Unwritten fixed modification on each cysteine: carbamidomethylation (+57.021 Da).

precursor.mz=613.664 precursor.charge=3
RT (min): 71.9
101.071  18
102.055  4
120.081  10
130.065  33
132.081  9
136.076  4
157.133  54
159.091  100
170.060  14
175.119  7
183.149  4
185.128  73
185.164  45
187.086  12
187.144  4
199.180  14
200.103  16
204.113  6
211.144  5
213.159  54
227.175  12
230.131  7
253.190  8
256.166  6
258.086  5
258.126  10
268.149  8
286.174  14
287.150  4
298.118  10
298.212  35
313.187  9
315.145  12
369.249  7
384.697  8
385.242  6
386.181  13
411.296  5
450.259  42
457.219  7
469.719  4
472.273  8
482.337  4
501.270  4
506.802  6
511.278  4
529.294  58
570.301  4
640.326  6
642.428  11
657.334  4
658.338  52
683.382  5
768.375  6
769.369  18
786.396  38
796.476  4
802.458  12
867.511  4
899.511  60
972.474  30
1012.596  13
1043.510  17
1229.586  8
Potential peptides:
* ALLLAQWAWQEGSVTR(+10.01) (0.99)
Formula: C78[13C]6H129N19[15N]4O23
Monoisotopic mass: 1837.9714 Da
Backbone bonds with an ion: 13 of 15
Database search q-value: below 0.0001
Protein: Transducin beta-like protein 3 (TBL3, Q12788)
Species: Homo sapiens
Measured neutral mass: 1837.970 Da
Marked peaks: imm. Q (101.07) | imm. E (102.06) | a_2 (157.13) | imm. W (159.09) | b_2 (185.13) | int LL-CO (199.18) | int AQ (200.10) | int LL (227.18) | y_2 (286.17) | int QW-CO (287.15) | b_3 (298.21) | int LAQ (313.19) | int QW (315.15) | y_7-H2O++ (384.70) | y_3 (385.24) | int AQW (386.18) | b_4 (411.30) | int AQWA (457.22) | y_4 (472.27) | b_5 (482.34) | y_5 (529.29) | y_6-H2O (640.33) | y_6 (658.34) | y_7-NH3 (769.37) | y_7 (786.40) | b_7 (796.48) | b_8 (867.51) | y_8 (972.47) | y_9 (1043.51) | y_10 (1229.59)

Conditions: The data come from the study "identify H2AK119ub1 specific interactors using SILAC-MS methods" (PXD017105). The sample is from Homo sapiens. The study seeks nuclear proteins that bind specifically to nucleosomes carrying H2A lysine 119 monoubiquitination. Immobilised unmodified H2A or H2AK119ub1 mononucleosomes were incubated with SILAC light or heavy 293T nuclear extracts, and the pull-downs were combined and analysed in forward and label-swapped reverse experiments, each in duplicate. SILAC-labelled 293T nuclear extract; pull-down with biotinylated H2A or H2AK119ub1 mononucleosomes on streptavidin beads; light and heavy eluates combined, in-gel digested; nano-LC-MS/MS on Easy nLC 1000 with Q Exactive. The sample: strain: HEK293T; material: nuclear extract pull-down; extract: mononucleosome pull-down, in-gel digest; bait: H2AK119ub1 mononucleosome and unmodified H2A mononucleosome mixed. Cleaved with trypsin. Measured on Q Exactive (HCD).